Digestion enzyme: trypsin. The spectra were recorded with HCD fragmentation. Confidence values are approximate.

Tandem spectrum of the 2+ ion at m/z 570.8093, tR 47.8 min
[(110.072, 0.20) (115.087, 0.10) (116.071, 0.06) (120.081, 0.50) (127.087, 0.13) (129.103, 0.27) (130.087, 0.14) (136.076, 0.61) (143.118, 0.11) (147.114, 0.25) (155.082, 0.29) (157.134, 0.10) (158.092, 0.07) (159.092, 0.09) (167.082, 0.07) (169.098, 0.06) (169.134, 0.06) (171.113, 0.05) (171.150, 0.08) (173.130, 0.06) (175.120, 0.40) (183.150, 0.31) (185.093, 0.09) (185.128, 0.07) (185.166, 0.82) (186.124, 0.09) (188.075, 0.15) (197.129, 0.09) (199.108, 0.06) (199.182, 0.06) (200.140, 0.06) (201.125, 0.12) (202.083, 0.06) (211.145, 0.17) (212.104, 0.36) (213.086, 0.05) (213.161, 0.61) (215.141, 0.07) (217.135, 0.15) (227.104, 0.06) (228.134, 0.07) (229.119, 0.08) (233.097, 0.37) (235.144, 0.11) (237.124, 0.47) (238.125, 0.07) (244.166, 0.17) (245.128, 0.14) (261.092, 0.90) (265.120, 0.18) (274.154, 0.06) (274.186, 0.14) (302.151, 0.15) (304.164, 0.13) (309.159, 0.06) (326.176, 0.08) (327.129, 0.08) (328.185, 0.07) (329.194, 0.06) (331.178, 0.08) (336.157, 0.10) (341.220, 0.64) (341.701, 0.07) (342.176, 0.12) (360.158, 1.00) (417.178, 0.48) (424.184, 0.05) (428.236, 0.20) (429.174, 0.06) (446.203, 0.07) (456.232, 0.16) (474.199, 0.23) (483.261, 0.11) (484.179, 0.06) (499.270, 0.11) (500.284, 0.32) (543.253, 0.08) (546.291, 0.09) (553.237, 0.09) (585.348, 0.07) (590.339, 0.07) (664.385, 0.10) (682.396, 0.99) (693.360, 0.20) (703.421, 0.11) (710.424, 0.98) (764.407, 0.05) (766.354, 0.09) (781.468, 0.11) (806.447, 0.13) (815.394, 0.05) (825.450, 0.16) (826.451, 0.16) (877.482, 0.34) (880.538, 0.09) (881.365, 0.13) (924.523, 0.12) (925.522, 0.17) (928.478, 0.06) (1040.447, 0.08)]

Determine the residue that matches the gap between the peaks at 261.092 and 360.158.
Here the gap is 99.066, a match for valine (V) with its residue mass of 99.068.

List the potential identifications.
MEVVPPFPPK
Certainty: 99%
Runners-up: nothing close

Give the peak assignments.
120.081 → immonium F
129.103 → y1-H2O
130.087 → y1-NH3
147.114 → y1
233.097 → a2
244.166 → y2
261.092 → b2
341.220 → y3
341.701 → y6^2+
360.158 → b3
585.348 → y5
682.396 → y6
781.468 → y7
880.538 → y8
Looks chimeric with: TYALFLEER, charge 2, m/z 571.30; its peaks: y1 175.120, b2 265.120, y2 304.164, b3 336.157, y4 546.291, y5 693.360, y6 806.447, y7 877.482